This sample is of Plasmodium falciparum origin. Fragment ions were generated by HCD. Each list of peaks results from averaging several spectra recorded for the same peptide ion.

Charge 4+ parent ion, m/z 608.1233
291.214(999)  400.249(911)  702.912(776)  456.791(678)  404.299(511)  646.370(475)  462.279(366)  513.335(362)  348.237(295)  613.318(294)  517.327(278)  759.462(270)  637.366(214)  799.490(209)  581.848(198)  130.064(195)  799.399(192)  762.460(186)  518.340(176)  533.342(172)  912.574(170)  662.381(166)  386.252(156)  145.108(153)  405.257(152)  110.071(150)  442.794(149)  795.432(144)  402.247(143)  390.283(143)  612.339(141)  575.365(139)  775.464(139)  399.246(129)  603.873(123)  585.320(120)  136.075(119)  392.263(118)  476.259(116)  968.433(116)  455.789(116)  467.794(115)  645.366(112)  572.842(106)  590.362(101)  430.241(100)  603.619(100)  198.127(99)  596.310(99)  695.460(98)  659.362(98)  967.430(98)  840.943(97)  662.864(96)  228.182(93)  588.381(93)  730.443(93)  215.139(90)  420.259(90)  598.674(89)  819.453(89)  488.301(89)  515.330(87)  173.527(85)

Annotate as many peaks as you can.
ion	m/z
intact tag	145.11
y1	291.21
b5++	400.25
int(K(itraq4)E)	402.25
y2	404.30
b6++	456.79
y5++	467.79
b7++	513.34
y3-H2O	515.33
y6++	517.33
y3	533.34
y7-H2O++	572.84
y7++	581.85
prec-H2O++++	603.62
prec-H2O++++ isotope	603.87
y8-H2O++	637.37
y8++	646.37
y4	662.38
y9++	702.91
b5	799.49
b6	912.57

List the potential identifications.
(itraq4)-VK(itraq4)GPEIIIEEVK(itraq4)EEIK(itraq4) - very high, 99%

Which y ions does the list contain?
y1, y2, y3, y4, y5, y6, y7, y8 and y9.

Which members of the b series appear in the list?
b5, b6 and b7.